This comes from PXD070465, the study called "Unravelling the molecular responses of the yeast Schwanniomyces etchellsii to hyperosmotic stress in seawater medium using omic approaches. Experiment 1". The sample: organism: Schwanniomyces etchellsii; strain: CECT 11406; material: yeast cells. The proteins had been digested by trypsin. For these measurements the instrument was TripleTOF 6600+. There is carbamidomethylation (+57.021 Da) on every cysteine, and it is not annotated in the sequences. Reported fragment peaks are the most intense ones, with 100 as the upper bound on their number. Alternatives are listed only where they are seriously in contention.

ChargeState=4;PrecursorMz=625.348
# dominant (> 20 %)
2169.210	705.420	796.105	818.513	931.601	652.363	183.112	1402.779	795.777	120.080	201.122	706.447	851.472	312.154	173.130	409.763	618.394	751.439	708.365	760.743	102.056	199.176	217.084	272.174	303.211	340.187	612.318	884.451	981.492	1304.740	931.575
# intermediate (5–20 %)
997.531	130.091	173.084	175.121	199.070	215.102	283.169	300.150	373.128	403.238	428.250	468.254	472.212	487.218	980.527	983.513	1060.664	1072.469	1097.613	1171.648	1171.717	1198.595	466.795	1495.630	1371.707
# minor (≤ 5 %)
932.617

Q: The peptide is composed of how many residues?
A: 22 amino acid residues.

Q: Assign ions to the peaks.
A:
m/z 2169.21: y19+
m/z 705.42: y6+
m/z 796.11: y21+++ isotope
m/z 818.51: y7+
m/z 931.60: y8+
m/z 652.36: y11++
m/z 183.11: b2-H2O+
m/z 1402.78: y12+
m/z 795.78: y21+++
m/z 201.12: b2+
m/z 851.47: y15++
m/z 312.15: b3-H2O+
m/z 173.13: a2+
m/z 409.76: y7++
m/z 618.39: y5+
m/z 751.44: y13++
m/z 102.06: imm(E)
m/z 217.08: int SE
m/z 303.21: y2+
m/z 340.19: int EPL
m/z 997.53: b9+
m/z 175.12: y1+
m/z 199.07: int SE-H2O
m/z 215.10: int VD
m/z 428.25: int KEAV
m/z 1171.65: y10-NH3+

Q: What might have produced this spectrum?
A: LSEPLEKEAVVDQELLSTITKR
Estimated probability: 99%
Alternatives: none close

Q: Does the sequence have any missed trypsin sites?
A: After K7 and K21; 2 in total.